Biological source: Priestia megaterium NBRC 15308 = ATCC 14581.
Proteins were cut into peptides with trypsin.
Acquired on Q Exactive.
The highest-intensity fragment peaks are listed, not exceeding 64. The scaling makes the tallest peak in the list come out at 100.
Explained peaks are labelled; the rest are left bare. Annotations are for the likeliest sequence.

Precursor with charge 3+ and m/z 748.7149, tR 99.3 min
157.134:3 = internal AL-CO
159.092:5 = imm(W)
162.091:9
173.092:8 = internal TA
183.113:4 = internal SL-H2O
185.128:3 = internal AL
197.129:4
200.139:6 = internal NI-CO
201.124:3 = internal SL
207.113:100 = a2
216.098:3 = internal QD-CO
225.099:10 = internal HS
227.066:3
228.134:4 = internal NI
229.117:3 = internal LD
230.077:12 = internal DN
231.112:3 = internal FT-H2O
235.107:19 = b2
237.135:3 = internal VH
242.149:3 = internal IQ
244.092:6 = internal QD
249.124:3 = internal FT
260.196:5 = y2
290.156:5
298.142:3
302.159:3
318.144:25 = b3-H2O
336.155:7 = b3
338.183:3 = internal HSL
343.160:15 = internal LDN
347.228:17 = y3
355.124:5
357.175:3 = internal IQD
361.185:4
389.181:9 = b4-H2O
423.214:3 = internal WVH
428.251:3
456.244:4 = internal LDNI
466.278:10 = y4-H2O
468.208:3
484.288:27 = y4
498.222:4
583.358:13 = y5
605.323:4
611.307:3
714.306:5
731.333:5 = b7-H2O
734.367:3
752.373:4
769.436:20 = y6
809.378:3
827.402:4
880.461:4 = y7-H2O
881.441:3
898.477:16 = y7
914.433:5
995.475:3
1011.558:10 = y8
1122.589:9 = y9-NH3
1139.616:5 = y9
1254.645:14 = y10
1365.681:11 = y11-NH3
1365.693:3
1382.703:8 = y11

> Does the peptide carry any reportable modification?
Negative.

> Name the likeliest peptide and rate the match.
SFTALDNIQDQLEWVHSLK
Confidence: 0.99

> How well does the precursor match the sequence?
The expected m/z is 748.7147, making the error +0.3 ppm.

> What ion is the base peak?
The peak at m/z 207.113 comes from a2, that is, the first 2 residues (SF), charge 1+, minus CO.

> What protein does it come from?
TPR repeat family protein (BG04_1684, A0A0B6AV94), residues 156 to 174.